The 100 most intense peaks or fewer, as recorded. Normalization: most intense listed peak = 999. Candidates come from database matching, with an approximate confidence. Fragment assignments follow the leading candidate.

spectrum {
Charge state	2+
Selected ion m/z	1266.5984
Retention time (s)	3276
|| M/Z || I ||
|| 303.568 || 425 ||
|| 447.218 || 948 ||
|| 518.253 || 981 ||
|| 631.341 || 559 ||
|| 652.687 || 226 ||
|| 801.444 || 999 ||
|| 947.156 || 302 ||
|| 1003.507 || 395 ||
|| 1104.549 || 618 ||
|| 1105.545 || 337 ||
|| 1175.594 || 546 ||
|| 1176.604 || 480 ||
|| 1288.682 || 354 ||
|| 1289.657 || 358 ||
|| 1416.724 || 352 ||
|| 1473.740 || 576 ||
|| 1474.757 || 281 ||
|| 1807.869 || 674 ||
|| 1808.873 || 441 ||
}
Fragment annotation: 447.218 is y4; 518.253 is y5; 631.341 is y6; 801.444 is y8; 1003.507 is y10; 1104.549 is y11; 1175.594 is y12; 1288.682 is y13; 1416.724 is y15; 1473.740 is y16; 1807.869 is y20; 1105.545 is y11 isotope; 1176.604 is y12 isotope; 1808.873 is y20 isotope
Best hit: VSSSSGGYGGGYGGALATSDGLLAGNEK
P(correct): 0.90
Next best: none found
Molecular formula: C106H166N30O42 | Precursor error: +1.8 ppm | Share of listed intensity explained: 84% | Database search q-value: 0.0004 | Protein: Keratin, type I cytoskeletal 19 (KRT19, P08728) | Protein positions: 53-80 | Protein's organism: Bos taurus | Measured neutral mass: 2531.182 Da | Peptide ends: one end was not made by the enzyme

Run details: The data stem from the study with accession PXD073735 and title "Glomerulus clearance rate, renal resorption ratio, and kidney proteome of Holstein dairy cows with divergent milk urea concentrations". In terms of species, the sample is from Bos taurus. Conditions of this sample: strain: German Holstein; material: kidney cortex and medulla; medium: total mixed ration, 15% crude protein. Enzyme: trypsin. Instrument | Q Exactive HF.